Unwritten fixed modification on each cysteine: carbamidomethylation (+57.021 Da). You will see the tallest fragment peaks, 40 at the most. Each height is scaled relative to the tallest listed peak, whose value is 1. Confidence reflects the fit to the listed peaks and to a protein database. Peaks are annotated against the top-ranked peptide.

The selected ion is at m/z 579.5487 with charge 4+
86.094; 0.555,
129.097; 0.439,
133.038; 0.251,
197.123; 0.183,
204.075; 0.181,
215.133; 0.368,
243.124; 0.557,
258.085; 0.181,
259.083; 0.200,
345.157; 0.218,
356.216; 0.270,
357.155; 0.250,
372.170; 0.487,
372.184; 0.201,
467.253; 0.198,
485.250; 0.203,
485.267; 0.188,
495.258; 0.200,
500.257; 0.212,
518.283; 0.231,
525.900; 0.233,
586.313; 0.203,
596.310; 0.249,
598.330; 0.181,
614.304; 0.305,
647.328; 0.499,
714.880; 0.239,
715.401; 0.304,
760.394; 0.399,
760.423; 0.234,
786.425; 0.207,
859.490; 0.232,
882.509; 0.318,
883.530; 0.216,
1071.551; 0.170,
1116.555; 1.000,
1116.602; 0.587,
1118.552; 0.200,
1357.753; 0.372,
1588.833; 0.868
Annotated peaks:
mz,ion
86.094,imm L/I
356.216,b3
467.253,b4-H2O
485.267,b4
518.283,y4
586.313,a5
614.304,b5
647.328,y5
714.880,y12++
760.423,y6
859.490,y7
1071.551,b9
1116.555,y9
1357.753,y11
1588.833,y13
Rank 1: EILEELCALKPCVLEEIEK, 0.50; or EILEELCALKPCVLEELEK, 0.50
I/L variants: identical fragment masses.

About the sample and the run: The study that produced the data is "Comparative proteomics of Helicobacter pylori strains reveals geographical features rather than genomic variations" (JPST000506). Sample details: organism: Helicobacter pylori. Proteolytic enzyme: trypsin.